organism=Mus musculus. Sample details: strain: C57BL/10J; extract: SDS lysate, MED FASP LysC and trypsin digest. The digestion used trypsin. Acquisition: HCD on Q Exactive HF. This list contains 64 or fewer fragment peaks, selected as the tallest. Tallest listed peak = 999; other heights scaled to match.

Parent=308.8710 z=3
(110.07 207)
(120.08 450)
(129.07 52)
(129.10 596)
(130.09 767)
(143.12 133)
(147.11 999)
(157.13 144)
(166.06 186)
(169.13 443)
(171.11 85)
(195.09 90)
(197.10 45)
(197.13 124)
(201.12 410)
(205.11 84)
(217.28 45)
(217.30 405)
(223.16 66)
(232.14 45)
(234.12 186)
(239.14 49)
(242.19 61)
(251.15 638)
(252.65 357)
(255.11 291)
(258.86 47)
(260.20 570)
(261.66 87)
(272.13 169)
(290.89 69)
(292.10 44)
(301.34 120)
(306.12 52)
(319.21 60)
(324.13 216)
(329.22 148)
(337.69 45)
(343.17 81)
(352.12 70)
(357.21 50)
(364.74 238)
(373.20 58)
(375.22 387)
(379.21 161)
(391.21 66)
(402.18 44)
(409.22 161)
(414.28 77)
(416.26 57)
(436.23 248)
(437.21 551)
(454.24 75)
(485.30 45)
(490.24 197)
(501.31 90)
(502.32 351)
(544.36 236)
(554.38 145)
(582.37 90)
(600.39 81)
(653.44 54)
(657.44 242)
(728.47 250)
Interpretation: PVALARGIK
Estimated probability: 98%
Formula: C42H77N13O10; Calculated mass: 923.5916 Da; Mass error: -0.5 ppm; Explained intensity: 37%; Backbone bonds with an ion: 6 of 8; From protein: Lipoamide acyltransferase component of branched-chain alpha-keto acid dehydrogenase complex, mitochondrial (Dbt, P53395); Protein's organism: Mus musculus; Observed mass: 923.591 Da
Peak annotations:
y1	147.11
y2	260.20
y5	544.36
y6	657.44
y6^2	329.22
y7	728.47
y7^2	364.74
y8^2	414.28
b2	197.13
y1-18	129.10
y1-17	130.09
y2-18	242.19
a2	169.13